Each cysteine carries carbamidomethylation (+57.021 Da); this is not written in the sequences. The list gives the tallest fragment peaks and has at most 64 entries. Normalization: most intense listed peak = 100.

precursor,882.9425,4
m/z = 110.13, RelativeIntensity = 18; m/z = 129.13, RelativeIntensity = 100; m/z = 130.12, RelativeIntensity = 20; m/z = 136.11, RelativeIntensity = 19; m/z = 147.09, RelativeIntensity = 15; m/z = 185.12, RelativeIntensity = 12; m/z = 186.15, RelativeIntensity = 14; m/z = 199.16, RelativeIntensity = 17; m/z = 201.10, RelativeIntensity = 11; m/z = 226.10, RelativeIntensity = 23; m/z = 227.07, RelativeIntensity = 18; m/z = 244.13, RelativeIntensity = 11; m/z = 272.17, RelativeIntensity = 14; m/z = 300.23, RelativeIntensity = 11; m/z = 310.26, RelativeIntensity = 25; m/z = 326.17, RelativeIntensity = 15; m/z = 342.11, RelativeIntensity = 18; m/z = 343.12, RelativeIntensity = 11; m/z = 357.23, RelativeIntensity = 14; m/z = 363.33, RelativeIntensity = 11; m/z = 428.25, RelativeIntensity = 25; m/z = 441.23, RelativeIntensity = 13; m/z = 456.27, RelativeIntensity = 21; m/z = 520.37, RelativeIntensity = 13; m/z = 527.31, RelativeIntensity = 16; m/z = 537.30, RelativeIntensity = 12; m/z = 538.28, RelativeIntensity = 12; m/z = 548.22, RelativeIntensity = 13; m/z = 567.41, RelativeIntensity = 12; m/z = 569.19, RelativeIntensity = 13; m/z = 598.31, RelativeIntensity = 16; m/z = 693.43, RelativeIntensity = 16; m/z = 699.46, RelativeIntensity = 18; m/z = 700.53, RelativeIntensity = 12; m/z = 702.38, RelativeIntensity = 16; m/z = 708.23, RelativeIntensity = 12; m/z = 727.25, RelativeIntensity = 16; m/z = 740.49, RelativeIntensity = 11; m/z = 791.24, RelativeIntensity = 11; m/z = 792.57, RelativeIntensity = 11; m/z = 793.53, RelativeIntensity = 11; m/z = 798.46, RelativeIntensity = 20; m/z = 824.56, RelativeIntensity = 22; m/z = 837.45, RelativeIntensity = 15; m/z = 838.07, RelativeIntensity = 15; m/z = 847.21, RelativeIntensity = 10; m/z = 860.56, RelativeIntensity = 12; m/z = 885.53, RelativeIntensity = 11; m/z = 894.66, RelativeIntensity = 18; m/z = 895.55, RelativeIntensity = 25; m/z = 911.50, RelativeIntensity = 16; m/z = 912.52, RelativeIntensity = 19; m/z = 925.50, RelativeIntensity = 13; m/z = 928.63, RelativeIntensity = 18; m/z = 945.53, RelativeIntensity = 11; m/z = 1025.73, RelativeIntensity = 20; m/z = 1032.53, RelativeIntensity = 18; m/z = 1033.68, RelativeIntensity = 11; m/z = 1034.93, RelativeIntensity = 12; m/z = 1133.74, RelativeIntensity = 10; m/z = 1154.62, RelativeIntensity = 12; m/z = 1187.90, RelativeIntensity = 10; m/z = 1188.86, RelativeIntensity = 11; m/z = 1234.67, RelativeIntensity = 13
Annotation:
ion	m/z
imm(H)	110.13
y1-H2O	129.13
imm(Y)	136.11
y1	147.09
b3-NH3	226.10
a4	272.17
b4	300.23
y2	310.26
b5	357.23
a6	428.25
b6	456.27
b12^2 or y4-NH3	520.37
b7	527.31
y4	537.30
y10^2	567.41
b8	598.31
y6	693.43
b16^2	740.49
b10	798.46
y7	824.56
y15^2	837.45
y8	895.55
b11	911.50
b19^2	928.63
y17^2	945.53
y18^2	1025.73
y9	1032.53
y9 isotope	1033.68
y10	1133.74
b13	1154.62
y11	1234.67
Match: GGKGGVAAEALKDPEVCTDPTQLTTHAMGVNIYK (very high)
PTMs: only the fixed ones | Formula: C151H246N42O51S2 | Monoisotopic mass: 3527.7389 Da | Share of listed intensity explained: 57% | Bond coverage: 20 of 33 | Protein's organism: Mus musculus | Precursor neutral mass: 3527.741 Da | Residues whose order the peaks leave open: G1-G4, E9-A10, K12-D13, P14-V16, T18-D19, P20-L23, G29-V30, N31-I32

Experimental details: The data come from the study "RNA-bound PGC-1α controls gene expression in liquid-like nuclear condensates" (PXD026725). The specimen is from Mus musculus. Enzyme: trypsin. Low-resolution MS/MS; allow 0.5 m/z on fragment masses.